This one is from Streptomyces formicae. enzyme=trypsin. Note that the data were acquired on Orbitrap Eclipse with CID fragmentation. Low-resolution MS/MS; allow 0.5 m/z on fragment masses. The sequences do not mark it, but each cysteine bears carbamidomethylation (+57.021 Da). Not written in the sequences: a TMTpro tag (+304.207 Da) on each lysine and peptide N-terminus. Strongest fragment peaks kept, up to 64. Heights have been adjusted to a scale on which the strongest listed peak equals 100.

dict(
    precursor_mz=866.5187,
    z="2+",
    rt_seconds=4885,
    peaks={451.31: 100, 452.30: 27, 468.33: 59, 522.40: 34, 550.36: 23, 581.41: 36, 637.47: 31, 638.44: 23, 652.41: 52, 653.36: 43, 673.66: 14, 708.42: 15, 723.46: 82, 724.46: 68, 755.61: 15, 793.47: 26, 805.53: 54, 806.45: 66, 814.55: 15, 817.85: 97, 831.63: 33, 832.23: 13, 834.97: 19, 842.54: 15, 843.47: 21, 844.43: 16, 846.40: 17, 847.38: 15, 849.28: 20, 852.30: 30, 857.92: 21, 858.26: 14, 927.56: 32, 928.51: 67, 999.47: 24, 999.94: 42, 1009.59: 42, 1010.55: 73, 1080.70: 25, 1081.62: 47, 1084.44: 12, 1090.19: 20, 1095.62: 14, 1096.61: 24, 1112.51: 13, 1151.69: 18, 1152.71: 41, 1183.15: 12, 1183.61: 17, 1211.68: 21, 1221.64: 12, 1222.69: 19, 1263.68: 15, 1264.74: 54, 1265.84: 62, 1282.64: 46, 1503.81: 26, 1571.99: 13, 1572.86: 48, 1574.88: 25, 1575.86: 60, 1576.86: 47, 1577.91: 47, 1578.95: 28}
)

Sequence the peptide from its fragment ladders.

The precursor at m/z 866.5187, charge 2+, has a neutral mass of 1731.023 Da.

y fragments, read from the C-terminus, starting with one water and one proton (19.018):
y1 451.31: +432.29 = K(+304.21)
y2 550.36: +99.05 = V
y3 637.47: +87.11 = S
y4 708.42: +70.95 = A
y5 805.53: +97.11 = P
y7 1009.59: +204.06 = possibly F + G, or G + M(+15.99)
y8 1080.70: +71.11 = A
y9 1151.69: +70.99 = A
y10 1264.74: +113.05 = L/I
Remaining mass between the last y ion and MH+: 467.29 = Y with the terminal +304.21

b ions, from the N-terminus, starting at a proton (1.007):
b1 468.33: +467.32 = Y with the terminal +304.21
b2 581.41: +113.08 = L/I
b3 652.41: +71.00 = A
b4 723.46: +71.05 = A
b6 927.56: +204.10 = possibly F + G, or G + M(+15.99)
b8 1095.62: +168.06 = possibly A + P
From the last b ion to the whole peptide (MH+, less water): 618.40 = possibly K(+304.21) + W

Combined: YLAA(204.10 Da)PASVK. These steps give only the mass of each gap. Each L may be isoleucine.

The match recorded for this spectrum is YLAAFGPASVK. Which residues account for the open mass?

FG weighs 204.090, for the gap of 204.10.
The whole peptide comes to 1731.022 Da, against 1731.023 measured.

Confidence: firm
Peak identities: y1 (451.31), y1 M+1 (452.30), b1 (468.33), y2 (550.36), b2 (581.41), y3 (637.47), b3 (652.41), y4 (708.42), b4 (723.46), y5 (805.53), a5 (842.54), b6 (927.56), y7 (1009.59), y8 (1080.70), b8 (1095.62), y9 (1151.69), b10-H2O (1263.68), y10 (1264.74)